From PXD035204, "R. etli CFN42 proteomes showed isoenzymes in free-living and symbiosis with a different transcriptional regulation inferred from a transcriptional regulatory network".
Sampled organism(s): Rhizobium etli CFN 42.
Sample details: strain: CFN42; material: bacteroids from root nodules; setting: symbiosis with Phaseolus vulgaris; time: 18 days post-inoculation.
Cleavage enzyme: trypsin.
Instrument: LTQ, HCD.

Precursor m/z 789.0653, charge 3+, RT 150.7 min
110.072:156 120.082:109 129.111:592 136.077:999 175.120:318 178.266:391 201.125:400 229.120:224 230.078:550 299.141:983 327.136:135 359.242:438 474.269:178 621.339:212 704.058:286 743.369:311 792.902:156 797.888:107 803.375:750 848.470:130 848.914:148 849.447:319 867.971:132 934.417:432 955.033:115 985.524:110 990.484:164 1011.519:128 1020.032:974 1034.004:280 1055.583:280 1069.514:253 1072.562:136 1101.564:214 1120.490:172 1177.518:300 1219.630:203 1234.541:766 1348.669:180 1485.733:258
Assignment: YYGGNILVHEFSHNIFN[Deamidated]ALR - near certain
Mods: deamidation on N17
Elemental formula: C110H157N29O30
Mass error: +3.8 ppm
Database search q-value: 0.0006
Organism: Rhizobium etli
Precursor neutral mass: 2364.174 Da
Stretches of unproven order: G3-I6, N14-I15, A18-L19
Identified fragments: Imm-H at 110.072 | Imm-F at 120.082 | Imm-Y at 136.077 | y1 at 175.120 | a2 at 299.141 | b2 at 327.136 | y3 at 359.242 | y4 at 474.269 | y5 at 621.339 | y12++ at 743.369 | y13++ at 792.902 | y7 at 848.470 | y14++ at 849.447 | y8 at 985.524 | y18-NH3++ at 1011.519 | y18++ at 1020.032 | y9 at 1072.562 | y19++ at 1101.564 | y10 at 1219.630 | y11 at 1348.669 | y12 at 1485.733